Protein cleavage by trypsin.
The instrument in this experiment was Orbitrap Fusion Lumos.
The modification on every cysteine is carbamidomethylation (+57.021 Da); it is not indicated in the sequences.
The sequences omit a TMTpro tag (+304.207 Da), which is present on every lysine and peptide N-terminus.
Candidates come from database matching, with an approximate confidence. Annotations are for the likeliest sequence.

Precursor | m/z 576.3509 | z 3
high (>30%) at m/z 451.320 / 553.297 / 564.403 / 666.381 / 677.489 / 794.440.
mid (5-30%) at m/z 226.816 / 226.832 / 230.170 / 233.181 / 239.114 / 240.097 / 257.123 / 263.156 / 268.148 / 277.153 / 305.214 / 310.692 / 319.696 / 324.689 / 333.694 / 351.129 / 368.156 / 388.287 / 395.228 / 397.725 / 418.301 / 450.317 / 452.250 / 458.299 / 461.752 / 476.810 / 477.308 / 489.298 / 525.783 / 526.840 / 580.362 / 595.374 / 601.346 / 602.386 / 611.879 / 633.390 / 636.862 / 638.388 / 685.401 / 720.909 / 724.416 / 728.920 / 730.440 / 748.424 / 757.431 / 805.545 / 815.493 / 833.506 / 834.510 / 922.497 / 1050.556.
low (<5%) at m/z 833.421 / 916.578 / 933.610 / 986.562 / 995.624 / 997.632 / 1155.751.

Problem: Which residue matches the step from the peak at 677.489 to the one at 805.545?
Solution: Gap 128.056: glutamine (Q), residue mass 128.059.

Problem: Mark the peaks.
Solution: [(257.12, "QQ internal"), (305.21, "intact tag"), (451.32, "y1"), (452.25, "b1"), (489.30, "b2-CH4SO"), (553.30, "b2"), (564.40, "y2"), (602.39, "b3-CH4SO"), (638.39, "a3"), (666.38, "b3"), (677.49, "y3"), (730.44, "b4-CH4SO"), (794.44, "b4"), (805.55, "y4"), (916.58, "y5-NH3"), (922.50, "b5"), (933.61, "y5"), (986.56, "b6-CH4SO"), (1050.56, "b6")]

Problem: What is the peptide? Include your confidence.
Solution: M(+15.99)TLQQQIIK [confident]
Probably mixed in: LNTLSPAEGSK (3+, m/z 575.67): y3 595.37, b3 633.39, y4 724.42, b5 833.51